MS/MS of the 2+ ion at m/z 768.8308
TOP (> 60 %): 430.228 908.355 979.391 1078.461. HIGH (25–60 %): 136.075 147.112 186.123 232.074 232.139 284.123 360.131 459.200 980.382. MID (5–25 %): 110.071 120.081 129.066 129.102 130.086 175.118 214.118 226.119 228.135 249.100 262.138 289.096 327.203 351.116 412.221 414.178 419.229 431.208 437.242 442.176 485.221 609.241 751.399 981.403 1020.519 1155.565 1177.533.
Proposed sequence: AGCQVVAPSDMMDGR
Posterior probability: 0.99
Modifications: none | Molecular formula: C60H101N19O22S3 | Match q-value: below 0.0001 | Protein: Delta-aminolevulinic acid dehydratase (ALAD, P13716) | Location: 160-174 | Species: Homo sapiens | Order taken from the database: A1-G2, P8-D10, M11-D13
Peak identities: 175.118 y1 | 232.139 y2 | 609.241 y5 | 908.355 y8 | 979.391 y9 | 1078.461 y10 | 1177.533 y11 | 129.066 b2 | 232.074 b3 | 360.131 b4 | 459.200 b5 | 442.176 b5-NH3 | 431.208 a5 | 228.135 internal QV | 289.096 internal GCQ | 327.203 internal QVV

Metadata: Sampled organism(s): Homo sapiens. Sample details: material: brain tissue, Brodmann area 39; extract: sarkosyl-insoluble fraction; clinical group: progressive supranuclear palsy. The enzyme used for digestion was trypsin. MS2 spectra: HCD, acquired on Q Exactive HF.